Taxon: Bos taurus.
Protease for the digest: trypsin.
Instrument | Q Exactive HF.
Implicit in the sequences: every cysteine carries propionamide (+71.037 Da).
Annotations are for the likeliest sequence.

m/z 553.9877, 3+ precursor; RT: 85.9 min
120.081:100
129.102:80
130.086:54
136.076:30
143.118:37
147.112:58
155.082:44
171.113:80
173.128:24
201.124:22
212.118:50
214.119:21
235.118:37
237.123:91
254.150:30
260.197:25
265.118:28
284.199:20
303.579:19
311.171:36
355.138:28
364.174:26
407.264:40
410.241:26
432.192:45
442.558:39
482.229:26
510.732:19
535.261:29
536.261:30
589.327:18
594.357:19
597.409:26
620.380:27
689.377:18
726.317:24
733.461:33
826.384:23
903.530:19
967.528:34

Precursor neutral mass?
The value is 1658.941 Da, the product of (m/z − 1.00728) and 3.

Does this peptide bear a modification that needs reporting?
Yes, list oxidation on M10.

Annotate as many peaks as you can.
147.11 y1, 260.20 y2, 407.26 y3, 620.38 y5, 733.46 y6, 967.53 y8, 171.11 b2, 284.20 b3, 594.36 b7, 129.10 y1-H2O, 130.09 y1-NH3, 903.53 y8-CH4SO, 143.12 a2, 214.12 internal GVG, 254.15 internal PGV, 311.17 internal PGVG, 410.24 internal PGVGV, 120.08 Imm-F

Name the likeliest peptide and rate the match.
VALPGVGVSM(ox)LNVFLK
Probability: 99%

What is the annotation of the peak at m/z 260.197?
The peak at m/z 260.197 comes from y2, that is, the last 2 residues (LK), charge 1+.

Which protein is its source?
Cytochrome c oxidase subunit 6A1, mitochondrial (COX6A1, P13182), residues 45 to 60.